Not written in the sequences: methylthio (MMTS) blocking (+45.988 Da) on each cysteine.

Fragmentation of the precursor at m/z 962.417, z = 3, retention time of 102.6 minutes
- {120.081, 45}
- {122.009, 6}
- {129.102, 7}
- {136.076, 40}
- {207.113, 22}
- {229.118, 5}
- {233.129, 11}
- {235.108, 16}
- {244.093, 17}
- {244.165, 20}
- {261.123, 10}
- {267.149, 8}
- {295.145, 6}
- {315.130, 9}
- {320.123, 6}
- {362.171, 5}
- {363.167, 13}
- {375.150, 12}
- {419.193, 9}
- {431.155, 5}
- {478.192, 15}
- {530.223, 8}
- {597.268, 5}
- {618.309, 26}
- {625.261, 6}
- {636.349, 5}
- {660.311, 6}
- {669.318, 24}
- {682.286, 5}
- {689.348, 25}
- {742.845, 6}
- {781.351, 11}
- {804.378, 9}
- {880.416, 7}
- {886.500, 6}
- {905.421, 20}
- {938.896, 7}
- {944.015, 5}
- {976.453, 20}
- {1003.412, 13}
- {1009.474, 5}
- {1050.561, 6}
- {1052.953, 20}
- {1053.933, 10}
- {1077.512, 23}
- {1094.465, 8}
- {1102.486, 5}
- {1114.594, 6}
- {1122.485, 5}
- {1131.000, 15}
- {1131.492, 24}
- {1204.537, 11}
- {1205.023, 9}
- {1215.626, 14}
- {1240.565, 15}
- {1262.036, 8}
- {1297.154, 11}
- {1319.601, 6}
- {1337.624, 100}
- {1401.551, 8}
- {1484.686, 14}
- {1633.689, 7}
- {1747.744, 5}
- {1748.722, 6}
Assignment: YAQDFGVVEENCFPYTATDAPCKPK
Estimated confidence: very strong
Close rivals: none found
Modified residues: only the fixed ones; Formula: C127H185N29O40S4; Calculated mass: 2884.2216 Da; Matched intensity: 86%; Taxon: Rattus norvegicus; Neutral mass: 2884.229 Da; Residues the ladder does not order: Y1-A2, P21-K23, P24-K25
Assignments: 1337.624 y12, 120.081 Imm-F, 136.076 Imm-Y, 618.309 y5, 689.348 y6, 669.318 y12++, 1131.492 y20++ 13C, 1077.512 y10, 207.113 a2, 905.421 y8, 976.453 y9, 1052.953 y18++, 244.165 y2, 244.093 internal QD, 235.108 b2, 1131.000 y20++, 478.192 b4, 1240.565 y11, 1484.686 y13, 363.167 b3, 1003.412 y17++, 375.150 internal PCK, 781.351 b7, 1204.537 y21++, 233.129 internal PY-CO, 261.123 internal PY, 804.378 y7, 315.130 internal AQD, 419.193 internal DFGV, 1401.551 b12, 1262.036 y22++, 880.416 b8, 129.102 y1-H2O, 938.896 y16++, 1633.689 y14, 742.845 y13++, 1319.601 y12-H2O, 625.261 b5, 320.123 internal DFG, 660.311 y12-H2O++, 597.268 a5, 1747.744 y15, 229.118 internal VE, 1122.485 y20-NH3++, 362.171 internal PYT, 1009.474 b9, 682.286 b6, 1102.486 y19++

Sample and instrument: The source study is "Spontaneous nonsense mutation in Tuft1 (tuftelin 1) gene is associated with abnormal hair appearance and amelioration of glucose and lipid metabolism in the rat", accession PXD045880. The sample under study is from Rattus norvegicus. Experimental condition: strain: BXH6 recombinant inbred; material: liver; genotype: wild type. Digestion was done with trypsin. The measurements used Orbitrap Exploris 480 as the mass spectrometer and HCD for fragmentation.